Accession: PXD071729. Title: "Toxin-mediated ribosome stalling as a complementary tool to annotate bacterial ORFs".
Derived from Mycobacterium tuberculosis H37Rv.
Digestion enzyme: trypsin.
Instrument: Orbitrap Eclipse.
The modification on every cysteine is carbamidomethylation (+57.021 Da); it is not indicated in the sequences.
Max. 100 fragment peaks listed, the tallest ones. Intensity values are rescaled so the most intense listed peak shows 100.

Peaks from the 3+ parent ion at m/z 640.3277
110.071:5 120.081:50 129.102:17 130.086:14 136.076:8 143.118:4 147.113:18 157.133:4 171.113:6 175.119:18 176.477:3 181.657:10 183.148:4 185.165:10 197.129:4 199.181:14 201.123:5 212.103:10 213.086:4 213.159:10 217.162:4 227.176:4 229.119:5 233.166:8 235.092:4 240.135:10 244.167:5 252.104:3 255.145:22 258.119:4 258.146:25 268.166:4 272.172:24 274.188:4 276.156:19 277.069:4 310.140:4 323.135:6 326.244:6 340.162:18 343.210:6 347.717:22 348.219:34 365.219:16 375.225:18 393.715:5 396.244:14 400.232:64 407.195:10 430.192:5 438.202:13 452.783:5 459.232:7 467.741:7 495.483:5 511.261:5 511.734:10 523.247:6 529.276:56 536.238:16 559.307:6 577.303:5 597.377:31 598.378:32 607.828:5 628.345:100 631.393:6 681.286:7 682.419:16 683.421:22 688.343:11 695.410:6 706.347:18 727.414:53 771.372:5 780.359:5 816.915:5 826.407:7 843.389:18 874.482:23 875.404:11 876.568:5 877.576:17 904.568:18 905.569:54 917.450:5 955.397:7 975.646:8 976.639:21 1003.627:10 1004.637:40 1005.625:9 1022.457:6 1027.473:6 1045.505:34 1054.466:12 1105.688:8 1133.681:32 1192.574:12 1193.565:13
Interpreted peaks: 175.119 y1 +R; 272.172 y2 +P; 343.210 y3 +A; 400.232 y4 +G; 529.276 y5 +E; 628.345 y6 +V; 727.414 y7 +V; 874.482 y8 +F; 826.407 y15 2+; 171.113 b2 +LG; 268.166 b3 +P; 365.219 b4 +P; 577.303 b6 +PD; 706.347 b7 +E; 917.450 b9 +PN; 1045.505 b10 +Q; 1192.574 b11 +F; 255.145 y2-NH3; 511.261 y5-H2O; 688.343 b7-H2O; 1027.473 b10-H2O; 143.118 a2; 310.140 PPD internal; 340.162 PNQ internal; 407.195 PPPD internal; 536.238 PPPDE internal; 681.286 PDEPNQ internal; 120.081 immonium F
Rank 1: LGPPPDEPNQFVVEGAPR (0.99)
Chemical formula: C86H131N23O27
Bond coverage: 14 of 17
Probably co-isolated: VRDLLPPIVEK, 2+, precursor 639.89. Ions: 147.113 y1; 276.156 y2; 375.225 y3; 597.377 b5; 682.419 y6; 904.568 b8